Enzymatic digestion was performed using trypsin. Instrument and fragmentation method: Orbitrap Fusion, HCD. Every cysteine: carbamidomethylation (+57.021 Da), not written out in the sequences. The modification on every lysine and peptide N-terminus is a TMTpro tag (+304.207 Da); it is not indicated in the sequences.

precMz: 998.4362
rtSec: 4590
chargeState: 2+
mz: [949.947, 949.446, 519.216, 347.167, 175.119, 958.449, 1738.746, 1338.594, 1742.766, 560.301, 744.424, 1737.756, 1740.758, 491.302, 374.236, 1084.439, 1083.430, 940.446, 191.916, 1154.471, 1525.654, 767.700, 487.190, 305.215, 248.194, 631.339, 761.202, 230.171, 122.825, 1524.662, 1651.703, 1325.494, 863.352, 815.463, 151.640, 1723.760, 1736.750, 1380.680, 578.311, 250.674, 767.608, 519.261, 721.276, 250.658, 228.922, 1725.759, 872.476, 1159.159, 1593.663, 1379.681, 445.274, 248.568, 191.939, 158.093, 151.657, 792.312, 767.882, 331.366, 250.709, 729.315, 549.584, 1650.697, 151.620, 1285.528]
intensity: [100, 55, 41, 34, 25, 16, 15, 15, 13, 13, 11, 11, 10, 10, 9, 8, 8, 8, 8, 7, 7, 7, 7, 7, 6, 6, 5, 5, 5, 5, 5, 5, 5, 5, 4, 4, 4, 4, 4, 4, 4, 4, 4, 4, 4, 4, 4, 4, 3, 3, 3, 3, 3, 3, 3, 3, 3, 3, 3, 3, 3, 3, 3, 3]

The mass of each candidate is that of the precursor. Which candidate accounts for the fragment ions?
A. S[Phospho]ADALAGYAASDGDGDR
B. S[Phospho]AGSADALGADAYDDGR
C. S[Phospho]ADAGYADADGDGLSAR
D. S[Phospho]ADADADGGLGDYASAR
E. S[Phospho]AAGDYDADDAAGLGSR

Answer: A

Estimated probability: 0.99
Annotation:
* 175.119 = y1 +R
* 347.167 = y3 +GD
* 519.216 = y5 +GD
* 721.276 = y7 +SD
* 792.312 = y8 +A
* 863.352 = y9 +A
* 1083.430 = y11 +GY
* 1154.471 = y12 +A
* 1338.594 = y14 +AL
* 1524.662 = y16 +AD
* 729.315 = b4
* 158.093 = y1-NH3
* 445.274 = b2-H3PO4
* 560.301 = b3-H3PO4
* 631.339 = b4-H3PO4
* 744.424 = b5-H3PO4
* 815.463 = b6-H3PO4
* 872.476 = b7-H3PO4
* 1379.681 = b12-H3PO4
* 949.446 = prec-H3PO4++
* 305.215 = intact tag
* 949.947 = prec-H3PO4++ isotope
* 1084.439 = y11 isotope
* 1380.680 = b12-H3PO4 isotope
* 1525.654 = y16 isotope